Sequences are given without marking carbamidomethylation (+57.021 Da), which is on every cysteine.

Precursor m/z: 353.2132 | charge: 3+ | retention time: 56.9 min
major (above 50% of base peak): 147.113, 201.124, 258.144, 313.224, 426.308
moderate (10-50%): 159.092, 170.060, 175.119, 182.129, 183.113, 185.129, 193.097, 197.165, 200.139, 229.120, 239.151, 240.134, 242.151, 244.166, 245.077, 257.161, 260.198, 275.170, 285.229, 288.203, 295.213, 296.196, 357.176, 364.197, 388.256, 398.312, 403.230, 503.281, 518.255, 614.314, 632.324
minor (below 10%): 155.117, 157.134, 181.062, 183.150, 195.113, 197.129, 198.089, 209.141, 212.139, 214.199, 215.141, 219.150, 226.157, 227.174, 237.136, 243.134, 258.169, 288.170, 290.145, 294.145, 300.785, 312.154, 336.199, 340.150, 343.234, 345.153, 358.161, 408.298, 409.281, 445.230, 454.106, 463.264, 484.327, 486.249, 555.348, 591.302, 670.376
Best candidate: KAILEDLQK (0.99)
Calculated monoisotopic mass: 1056.6179 Da; Precursor error: -0.1 ppm; Bond coverage: 7 of 8; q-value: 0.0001; Protein's organism: Rattus norvegicus; Neutral mass: 1056.618 Da; Residues the ladder does not order: K1-A2
Peaks accounted for: 147.113 = y1; 157.134 = internal AI-CO; 182.129 = b2-H2O; 183.113 = b2-NH3; 185.129 = internal AI; 200.139 = b2; 201.124 = internal DL-CO; 215.141 = internal LE-CO; 227.174 = internal IL; 229.120 = internal DL; 242.151 = internal LQ; 243.134 = internal LE; 245.077 = internal ED; 257.161 = y2-H2O; 258.144 = y2-NH3; 275.170 = y2; 285.229 = a3; 295.213 = b3-H2O; 296.196 = b3-NH3; 313.224 = b3; 340.150 = internal LED-H2O; 357.176 = internal DLQ; 358.161 = internal LED; 388.256 = y3; 398.312 = a4; 408.298 = b4-H2O; 409.281 = b4-NH3; 426.308 = b4; 503.281 = y4; 555.348 = b5; 614.314 = y5-H2O; 632.324 = y5; 670.376 = b6

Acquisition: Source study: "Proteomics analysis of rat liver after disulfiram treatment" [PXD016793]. Origin (species): Rattus norvegicus. Sample details: strain: Sprague-Dawley; material: liver; treatment: disulfiram; dose: 100 mg/kg body weight; medium: standard diet; time: 12 weeks. Peptides were generated by digestion with trypsin. Instrument: Q Exactive; fragmentation: HCD.